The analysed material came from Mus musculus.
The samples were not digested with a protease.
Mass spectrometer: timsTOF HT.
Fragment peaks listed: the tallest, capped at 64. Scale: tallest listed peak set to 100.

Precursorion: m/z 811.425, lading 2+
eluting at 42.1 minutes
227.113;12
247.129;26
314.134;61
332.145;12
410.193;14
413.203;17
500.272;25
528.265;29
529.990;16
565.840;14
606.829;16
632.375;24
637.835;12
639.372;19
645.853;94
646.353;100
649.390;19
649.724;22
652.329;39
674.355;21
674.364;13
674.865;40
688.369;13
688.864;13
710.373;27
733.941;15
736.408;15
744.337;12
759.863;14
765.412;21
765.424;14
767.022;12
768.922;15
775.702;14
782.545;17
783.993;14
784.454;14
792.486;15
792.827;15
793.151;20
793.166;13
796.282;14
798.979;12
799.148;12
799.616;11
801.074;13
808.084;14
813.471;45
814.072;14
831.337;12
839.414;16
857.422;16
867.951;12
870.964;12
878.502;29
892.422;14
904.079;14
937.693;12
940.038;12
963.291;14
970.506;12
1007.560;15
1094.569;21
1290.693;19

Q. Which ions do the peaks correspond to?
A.
  247.129 y2 +LD
  410.193 y3 +Y
  652.329 y5 +KN
  765.412 y6 +L
  878.502 y7 +L
  1094.569 y9 +SE
  1290.693 y11 +PV
  645.853 y11²⁺
  710.373 y12²⁺ +E
  332.145 b3 +TTE
  528.265 b5 +PV
  744.337 b7 +SE
  857.422 b8 +L
  970.506 b9 +L
  606.829 b11²⁺ +KN
  314.134 b3-H2O
  839.414 b8-H2O
  500.272 a5
  413.203 internal EPVS
  639.372 internal PVSELL
  646.353 y11²⁺ iso1

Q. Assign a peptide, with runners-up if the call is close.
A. TTEPVSELLKNYLD
Chance of being right: 0.99
Other candidates: none